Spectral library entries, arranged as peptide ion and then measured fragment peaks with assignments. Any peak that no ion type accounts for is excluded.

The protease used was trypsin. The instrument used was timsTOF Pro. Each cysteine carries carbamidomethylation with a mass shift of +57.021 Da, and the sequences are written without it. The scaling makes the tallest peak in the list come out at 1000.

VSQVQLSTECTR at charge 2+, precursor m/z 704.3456
    [315.16,231] b3+
    [386.24,239] a4+
    [397.21,319] b4-NH3+
    [414.23,207] b4+
    [443.22,284] SQVQ internal
    [542.29,224] b5+
    [548.22,183] y4-NH3+
    [611.29,112] y10++
    [666.29,153] y5+
    [753.31,763] y6+
    [866.40,834] y7+
    [977.43,524] y8-NH3+
    [994.46,1000] y8+
    [1093.51,177] y9+
    [1203.57,343] y10-H2O+
Posterior probability: 99%